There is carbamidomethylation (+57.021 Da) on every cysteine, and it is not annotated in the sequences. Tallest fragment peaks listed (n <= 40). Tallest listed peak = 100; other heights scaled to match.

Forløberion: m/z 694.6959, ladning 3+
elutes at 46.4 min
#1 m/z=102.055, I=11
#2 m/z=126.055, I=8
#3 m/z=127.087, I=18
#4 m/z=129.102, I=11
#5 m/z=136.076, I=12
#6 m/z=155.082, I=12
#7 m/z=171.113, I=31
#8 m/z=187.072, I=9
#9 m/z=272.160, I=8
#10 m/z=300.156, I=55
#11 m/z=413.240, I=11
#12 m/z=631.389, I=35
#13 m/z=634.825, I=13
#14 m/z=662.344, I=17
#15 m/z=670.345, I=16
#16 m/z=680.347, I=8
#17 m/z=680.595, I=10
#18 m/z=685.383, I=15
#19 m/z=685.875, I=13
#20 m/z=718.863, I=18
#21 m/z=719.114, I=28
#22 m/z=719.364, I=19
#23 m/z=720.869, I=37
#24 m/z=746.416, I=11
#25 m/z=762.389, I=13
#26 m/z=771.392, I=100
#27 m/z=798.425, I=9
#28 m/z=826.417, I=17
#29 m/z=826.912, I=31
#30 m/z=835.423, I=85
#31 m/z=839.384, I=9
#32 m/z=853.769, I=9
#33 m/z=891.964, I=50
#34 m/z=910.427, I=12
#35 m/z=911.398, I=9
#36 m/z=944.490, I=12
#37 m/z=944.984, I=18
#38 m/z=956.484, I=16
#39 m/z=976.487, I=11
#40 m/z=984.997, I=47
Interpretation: LGELQTTAGRHGDDLRNTK
Probability: 0.99
PTMs: none
Formula: C85H144N30O31
Monoisotopic mass: 2081.0614 Da
Mass error: +2.2 ppm
Explained intensity: 71%
Measured neutral mass: 2081.066 Da
Order not shown by the fragments: G9-D13, L15-K19
Peak labels:
m/z 102.055: Imm-E
m/z 129.102: y1-H2O
m/z 171.113: b2
m/z 187.072: internal-GE
m/z 272.160: a3
m/z 300.156: b3
m/z 413.240: b4
m/z 631.389: y5
m/z 634.825: y11++
m/z 670.345: y12++
m/z 720.869: y13++
m/z 746.416: y6
m/z 762.389: y14-H2O++
m/z 771.392: y14++
m/z 826.417: y15-H2O++
m/z 826.912: y15-NH3++
m/z 835.423: y15++
m/z 891.964: y16++
m/z 956.484: y17++
m/z 976.487: y18-NH3++
m/z 984.997: y18++

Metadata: Material from Homo sapiens was analysed. Digested with trypsin. Ion dissociation was performed by HCD.